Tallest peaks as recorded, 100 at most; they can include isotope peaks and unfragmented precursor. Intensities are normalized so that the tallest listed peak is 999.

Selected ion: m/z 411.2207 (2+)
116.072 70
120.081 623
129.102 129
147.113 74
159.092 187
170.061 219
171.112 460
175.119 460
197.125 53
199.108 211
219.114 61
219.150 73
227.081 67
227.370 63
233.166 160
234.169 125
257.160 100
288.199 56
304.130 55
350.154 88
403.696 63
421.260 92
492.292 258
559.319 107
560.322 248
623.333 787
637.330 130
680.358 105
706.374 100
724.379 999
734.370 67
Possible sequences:
1) PTMAFVR (0.99)
Chemical formula: C37H60N10O9S
Mass error: +0.4 ppm
Backbone bonds with an ion: 5 of 6
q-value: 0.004
Protein: Anion exchange protein 2 (SLC4A2, P04920)
Location: 530-536
Neutral mass: 820.427 Da
Order not shown by the fragments: F5-V6
Annotation: F immonium (120.081), a2 (171.112), y1 (175.119), b2 (199.108), int. AF (219.114), y2-NH3 (257.160), int. TMA (304.130), int. MAF (350.154), y3 (421.260), y4 (492.292), y5 (623.333), y6-H2O (706.374), y6 (724.379)

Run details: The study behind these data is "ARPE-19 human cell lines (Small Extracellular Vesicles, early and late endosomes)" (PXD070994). In terms of species, the sample is from Homo sapiens. Sample details: strain: ARPE-19; material: late endosomes; genotype: wild type. Digest: trypsin. Which instrument? Q Exactive HF.